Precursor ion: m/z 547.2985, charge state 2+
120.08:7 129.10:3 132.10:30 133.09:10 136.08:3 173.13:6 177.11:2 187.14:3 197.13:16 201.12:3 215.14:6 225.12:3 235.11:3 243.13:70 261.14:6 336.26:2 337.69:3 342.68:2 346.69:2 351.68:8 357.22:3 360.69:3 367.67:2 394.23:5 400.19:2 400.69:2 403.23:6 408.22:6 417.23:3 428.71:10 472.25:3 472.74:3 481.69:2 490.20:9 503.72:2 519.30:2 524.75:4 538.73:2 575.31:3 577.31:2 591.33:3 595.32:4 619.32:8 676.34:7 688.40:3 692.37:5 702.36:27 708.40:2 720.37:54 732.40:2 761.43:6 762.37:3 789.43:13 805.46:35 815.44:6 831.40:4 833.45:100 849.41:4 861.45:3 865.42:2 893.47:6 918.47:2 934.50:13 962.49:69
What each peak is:
132.10: y1
261.14: y2
893.47: y7
201.12: b2
357.22: b3
472.25: b4
619.32: b5
720.37: b6
360.69: b6(2+)
833.45: b7
417.23: b7(2+)
962.49: b8
243.13: y2-H2O
702.36: b6-H2O
351.68: b6-H2O(2+)
815.44: b7-H2O
408.22: b7-H2O(2+)
472.74: b8-H2O(2+)
173.13: a2
591.33: a5
692.37: a6
805.46: a7
934.50: a8
187.14: int. TL-CO
197.13: int. TL-H2O
215.14: int. TL
120.08: Imm-F
Candidate peptides:
1. TVRDFTLEL (confidence 99%)
Mods: none
Monoisotopic mass: 1092.5815 Da
Intensity explained: 78%
Bond coverage: 7 of 8
Order not shown by the fragments: T1-V2

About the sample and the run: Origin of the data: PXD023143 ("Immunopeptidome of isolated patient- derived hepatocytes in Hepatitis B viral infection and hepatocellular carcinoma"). Taxon: Homo sapiens. The sample: extract: HLA-I bound peptides (immunoprecipitation). Sample preparation did not include digestion with a protease. Recorded with HCD fragmentation (instrument: Orbitrap Fusion Lumos).